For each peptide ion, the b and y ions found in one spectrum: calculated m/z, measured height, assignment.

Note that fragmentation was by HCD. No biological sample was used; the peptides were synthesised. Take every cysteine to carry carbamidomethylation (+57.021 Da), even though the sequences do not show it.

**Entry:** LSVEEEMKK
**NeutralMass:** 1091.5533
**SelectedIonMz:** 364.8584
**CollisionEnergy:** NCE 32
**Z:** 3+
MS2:
* 793.376 ... 100 [y6]
* 275.208 ... 52 [y2]
* 201.123 ... 46 [b2]
* 664.333 ... 41 [y5]
* 406.248 ... 40 [y3]
* 147.113 ... 29 [y1]
* 535.291 ... 25 [y4]
* 446.726 ... 9 [y7++]
* 490.242 ... 5 [y8++]
* 397.192 ... 4 [y6++]
* 892.444 ... 3 [y7]
* 203.628 ... 2 [y3++]
* 429.234 ... 1 [b4]
//

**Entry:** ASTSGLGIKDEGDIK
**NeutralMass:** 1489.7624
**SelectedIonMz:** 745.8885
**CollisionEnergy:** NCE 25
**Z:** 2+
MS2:
* 1231.580 ... 100 [b13]
* 260.197 ... 90 [y2]
* 974.515 ... 52 [y9]
* 666.854 ... 37 [y13++]
* 561.288 ... 36 [y5]
* 147.113 ... 33 [y1]
* 930.489 ... 27 [b10]
* 804.410 ... 26 [y7]
* 616.330 ... 22 [y12++]
* 1344.664 ... 19 [b14]
* 710.370 ... 16 [y14++]
* 676.315 ... 15 [y6]
* 1144.621 ... 15 [y11]
* 572.814 ... 14 [y11++]
* 432.245 ... 12 [y4]
* 1059.532 ... 10 [b11]
* 1087.599 ... 10 [y10]
* 917.494 ... 8 [y8]
* 517.262 ... 5 [b6]
* 544.303 ... 5 [y10++]
* 574.283 ... 5 [b7]
* 687.367 ... 5 [b8]
* 404.178 ... 4 [b5]
* 1332.701 ... 4 [y13]
* 159.076 ... 1 [b2]
//

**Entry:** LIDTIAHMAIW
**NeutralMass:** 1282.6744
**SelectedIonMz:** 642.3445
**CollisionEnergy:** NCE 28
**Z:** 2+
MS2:
* 205.097 ... 100 [y1]
* 966.508 ... 68 [b9]
* 1079.592 ... 59 [b10]
* 1057.514 ... 45 [y9]
* 227.175 ... 35 [b2]
* 318.181 ... 27 [y2]
* 895.471 ... 12 [b8]
* 342.202 ... 11 [b3]
* 483.758 ... 10 [b9++]
* 728.355 ... 10 [y6]
* 443.250 ... 8 [b4]
* 764.430 ... 8 [b7]
* 657.318 ... 7 [y5]
* 942.487 ... 7 [y8]
* 448.239 ... 5 [b8++]
* 841.439 ... 4 [y7]
* 1170.598 ... 4 [y10]
* 520.259 ... 2 [y4]
* 556.334 ... 2 [b5]
* 627.371 ... 2 [b6]
//

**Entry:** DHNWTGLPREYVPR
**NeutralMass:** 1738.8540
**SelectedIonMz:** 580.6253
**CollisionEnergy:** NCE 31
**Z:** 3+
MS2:
* 744.391 ... 100 [y12++]
* 253.093 ... 55 [b2]
* 687.370 ... 47 [y11++]
* 594.330 ... 26 [y10++]
* 543.806 ... 13 [y9++]
* 367.136 ... 12 [b3]
* 458.754 ... 5 [y7++]
* 175.119 ... 3 [y1]
* 534.303 ... 3 [y4]
* 272.172 ... 2 [y2]
* 553.215 ... 2 [b4]
* 663.346 ... 2 [y5]
* 515.296 ... 1 [y8++]
* 711.284 ... 1 [b6]
* 824.369 ... 1 [b7]
//

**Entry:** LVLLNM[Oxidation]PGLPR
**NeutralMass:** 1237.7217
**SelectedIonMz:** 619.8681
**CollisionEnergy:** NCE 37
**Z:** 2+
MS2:
* 213.160 ... 100 [b2]
* 539.330 ... 99 [y5]
* 800.408 ... 45 [y7]
* 175.119 ... 39 [y1]
* 272.172 ... 29 [y2]
* 326.244 ... 23 [b3]
* 913.492 ... 21 [y8]
* 1026.576 ... 20 [y9]
* 686.365 ... 19 [y6]
* 442.277 ... 8 [y4]
//